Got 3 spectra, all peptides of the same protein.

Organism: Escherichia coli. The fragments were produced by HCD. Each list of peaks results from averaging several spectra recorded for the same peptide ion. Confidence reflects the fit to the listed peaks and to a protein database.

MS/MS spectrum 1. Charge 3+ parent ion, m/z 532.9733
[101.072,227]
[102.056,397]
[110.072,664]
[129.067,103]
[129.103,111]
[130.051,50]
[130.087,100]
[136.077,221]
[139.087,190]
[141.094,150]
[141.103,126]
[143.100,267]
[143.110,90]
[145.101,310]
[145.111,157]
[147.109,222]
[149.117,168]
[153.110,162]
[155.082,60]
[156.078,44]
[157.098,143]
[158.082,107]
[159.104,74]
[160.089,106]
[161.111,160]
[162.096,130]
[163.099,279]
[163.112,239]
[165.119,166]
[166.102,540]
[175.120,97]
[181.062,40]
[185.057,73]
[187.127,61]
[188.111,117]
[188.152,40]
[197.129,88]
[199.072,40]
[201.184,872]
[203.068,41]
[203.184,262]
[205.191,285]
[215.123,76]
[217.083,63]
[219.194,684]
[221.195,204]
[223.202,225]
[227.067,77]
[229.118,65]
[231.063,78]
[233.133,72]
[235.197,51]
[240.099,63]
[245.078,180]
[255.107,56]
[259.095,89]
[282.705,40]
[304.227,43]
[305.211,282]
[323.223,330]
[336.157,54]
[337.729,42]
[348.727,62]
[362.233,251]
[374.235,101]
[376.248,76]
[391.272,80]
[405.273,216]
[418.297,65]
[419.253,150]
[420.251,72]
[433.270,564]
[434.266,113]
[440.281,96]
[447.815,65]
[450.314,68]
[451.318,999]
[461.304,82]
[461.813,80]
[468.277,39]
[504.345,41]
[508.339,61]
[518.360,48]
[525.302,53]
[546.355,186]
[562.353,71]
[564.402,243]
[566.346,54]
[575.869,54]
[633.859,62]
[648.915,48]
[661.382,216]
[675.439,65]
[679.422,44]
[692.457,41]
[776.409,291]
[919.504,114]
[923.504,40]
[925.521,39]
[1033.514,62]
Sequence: (itraq8)-GALDDEQLK(itraq8) (prob. 99%)
Fragment matches: 451.318 -> y(1) +K(itraq8), 564.402 -> y(2) +L, 282.705 -> y(2)++, 692.457 -> y(3) +Q, 362.233 -> b(1) +(itraq8)-G, 433.270 -> b(2) +A, 546.355 -> b(3) +L, 661.382 -> b(4) +D, 776.409 -> b(5) +D, 1033.514 -> b(7) +EQ, 675.439 -> y(3)-NH3, 919.504 -> y(5)-NH3, 405.273 -> a(2), 518.360 -> a(3), 101.072 -> imm Q, 102.056 -> imm E, 305.211 -> intact tag, 434.266 -> b(2) 13C

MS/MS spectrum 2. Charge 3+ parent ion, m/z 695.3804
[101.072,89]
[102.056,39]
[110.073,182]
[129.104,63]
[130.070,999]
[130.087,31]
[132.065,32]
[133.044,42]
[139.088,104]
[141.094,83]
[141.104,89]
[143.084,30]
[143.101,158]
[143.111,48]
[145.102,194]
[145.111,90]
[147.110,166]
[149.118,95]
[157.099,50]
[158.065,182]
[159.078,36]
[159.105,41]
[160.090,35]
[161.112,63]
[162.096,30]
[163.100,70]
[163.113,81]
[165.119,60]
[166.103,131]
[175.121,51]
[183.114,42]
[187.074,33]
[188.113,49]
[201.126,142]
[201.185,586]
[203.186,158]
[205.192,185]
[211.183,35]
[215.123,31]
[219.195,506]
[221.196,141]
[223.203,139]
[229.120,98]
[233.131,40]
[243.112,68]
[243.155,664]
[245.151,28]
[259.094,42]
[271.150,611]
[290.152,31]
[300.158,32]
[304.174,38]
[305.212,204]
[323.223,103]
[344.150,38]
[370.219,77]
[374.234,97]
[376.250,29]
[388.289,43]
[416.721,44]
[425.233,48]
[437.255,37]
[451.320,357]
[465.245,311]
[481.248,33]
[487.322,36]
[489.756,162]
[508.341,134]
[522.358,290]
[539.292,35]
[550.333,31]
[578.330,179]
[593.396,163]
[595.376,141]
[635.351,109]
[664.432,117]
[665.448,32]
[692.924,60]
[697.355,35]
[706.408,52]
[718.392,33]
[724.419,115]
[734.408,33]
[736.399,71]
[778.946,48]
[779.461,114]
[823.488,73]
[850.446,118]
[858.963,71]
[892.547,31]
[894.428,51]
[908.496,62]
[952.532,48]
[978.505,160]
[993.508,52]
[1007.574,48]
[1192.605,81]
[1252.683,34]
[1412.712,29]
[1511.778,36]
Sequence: (itraq8)-C(cam)IGTNQVDLDAAAK(itraq8) (prob. 99%)
Fragment matches: 451.320 -> y(1) +K(itraq8), 522.358 -> y(2) +A, 593.396 -> y(3) +A, 664.432 -> y(4) +A, 779.461 -> y(5) +D, 892.547 -> y(6) +L, 1007.574 -> y(7) +D, 465.245 -> b(1) +(itraq8)-C(cam), 578.330 -> b(2) +I, 635.351 -> b(3) +G, 736.399 -> b(4) +T, 850.446 -> b(5) +N, 978.505 -> b(6) +Q, 1192.605 -> b(8) +VD, 718.392 -> b(4)-H2O, 437.255 -> a(1), 550.333 -> a(2), 101.072 -> imm Q, 133.044 -> imm C(cam), 305.212 -> intact tag

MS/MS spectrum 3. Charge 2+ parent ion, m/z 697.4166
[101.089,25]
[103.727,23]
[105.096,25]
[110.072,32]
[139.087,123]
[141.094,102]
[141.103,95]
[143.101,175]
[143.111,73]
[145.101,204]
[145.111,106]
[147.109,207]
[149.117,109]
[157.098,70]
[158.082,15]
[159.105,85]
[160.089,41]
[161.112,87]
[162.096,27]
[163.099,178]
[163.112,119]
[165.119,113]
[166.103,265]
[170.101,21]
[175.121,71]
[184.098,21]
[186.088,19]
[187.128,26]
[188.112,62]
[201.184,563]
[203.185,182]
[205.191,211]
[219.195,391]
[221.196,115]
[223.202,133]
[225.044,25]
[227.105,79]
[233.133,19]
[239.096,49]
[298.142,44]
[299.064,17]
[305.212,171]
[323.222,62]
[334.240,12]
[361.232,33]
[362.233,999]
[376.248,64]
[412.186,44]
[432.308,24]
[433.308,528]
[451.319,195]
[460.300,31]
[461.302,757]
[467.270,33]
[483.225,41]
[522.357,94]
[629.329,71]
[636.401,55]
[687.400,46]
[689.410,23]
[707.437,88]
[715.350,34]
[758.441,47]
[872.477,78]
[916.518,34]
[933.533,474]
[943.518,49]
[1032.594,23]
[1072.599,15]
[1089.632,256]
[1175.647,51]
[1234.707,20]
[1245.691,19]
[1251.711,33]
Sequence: (itraq8)-GVPEANAK(itraq8) (prob. 99%)
Fragment matches: 451.319 -> y(1) +K(itraq8), 522.357 -> y(2) +A, 636.401 -> y(3) +N, 707.437 -> y(4) +A, 933.533 -> y(6) +PE, 467.270 -> y(6)++, 1032.594 -> y(7) +V, 362.233 -> b(1) +(itraq8)-G, 461.302 -> b(2) +V, 687.400 -> b(4) +PE, 758.441 -> b(5) +A, 872.477 -> b(6) +N, 943.518 -> b(7) +A, 334.240 -> a(1), 433.308 -> a(2), 298.142 -> internal PEA, 412.186 -> internal PEAN, 483.225 -> internal PEANA, 305.212 -> intact tag

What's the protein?
D-3-phosphoglycerate dehydrogenase (serA, P0A9T0).

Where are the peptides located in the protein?
GALDDEQLK (40-48), CIGTNQVDLDAAAK (83-96), GVPEANAK (126-133).

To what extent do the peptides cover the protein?
31 out of 410 residues (8%).